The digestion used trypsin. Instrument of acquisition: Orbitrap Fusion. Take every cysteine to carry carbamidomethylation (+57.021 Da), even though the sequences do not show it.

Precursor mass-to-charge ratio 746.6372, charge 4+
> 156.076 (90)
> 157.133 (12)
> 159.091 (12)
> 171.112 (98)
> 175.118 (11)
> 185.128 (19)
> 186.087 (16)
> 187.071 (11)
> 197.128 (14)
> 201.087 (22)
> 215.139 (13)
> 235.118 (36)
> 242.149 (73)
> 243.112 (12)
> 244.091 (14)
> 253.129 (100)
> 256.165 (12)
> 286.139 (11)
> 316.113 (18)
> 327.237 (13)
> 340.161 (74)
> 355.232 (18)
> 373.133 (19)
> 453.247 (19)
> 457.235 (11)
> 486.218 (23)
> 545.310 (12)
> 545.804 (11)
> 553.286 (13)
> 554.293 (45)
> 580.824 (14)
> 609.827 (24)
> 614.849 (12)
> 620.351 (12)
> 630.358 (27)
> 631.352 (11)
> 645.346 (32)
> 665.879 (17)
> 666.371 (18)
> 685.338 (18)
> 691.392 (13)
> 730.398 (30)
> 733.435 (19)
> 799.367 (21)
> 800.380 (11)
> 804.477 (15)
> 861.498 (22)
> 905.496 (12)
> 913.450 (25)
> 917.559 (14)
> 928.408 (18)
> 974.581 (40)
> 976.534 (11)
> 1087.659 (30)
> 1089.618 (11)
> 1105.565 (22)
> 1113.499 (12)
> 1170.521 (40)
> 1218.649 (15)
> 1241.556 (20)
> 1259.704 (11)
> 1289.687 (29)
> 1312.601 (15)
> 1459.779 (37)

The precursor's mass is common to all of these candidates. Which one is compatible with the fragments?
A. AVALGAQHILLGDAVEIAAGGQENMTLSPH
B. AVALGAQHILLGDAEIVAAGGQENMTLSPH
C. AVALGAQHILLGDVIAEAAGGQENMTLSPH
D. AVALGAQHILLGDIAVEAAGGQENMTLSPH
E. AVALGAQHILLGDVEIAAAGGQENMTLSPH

AVALGAQHILLGDAEIVAAGGQENMTLSPH, listed as B.

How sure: 99%
Labelled peaks: 253.129 y2 | 171.112 b2 | 156.076 y1 | 340.161 y3 | 242.149 b3 | 554.293 y5 | 974.581 b10 | 1170.521 y11 | 1459.779 b15 | 235.118 y2-18 | 730.398 b15^2 | 1087.659 b11 | 630.358 b13^2 | 861.498 b9 | 201.087 internal AE | 799.367 y7 | 1241.556 y12 | 185.128 internal AL | 453.247 y4 | 373.133 internal GDAE | 355.232 b4 | 928.408 y8 | 685.338 y6 | 316.113 internal DAE | 665.879 b14^2 | 186.087 internal GQ | 1312.601 y13 | 197.128 internal TL-18 | 244.091 internal EN | 215.139 internal TL | 327.237 a4 | 1113.499 y10 | 157.133 internal AL-28 | 1259.704 b13 | 187.071 internal DA | 286.139 internal LGD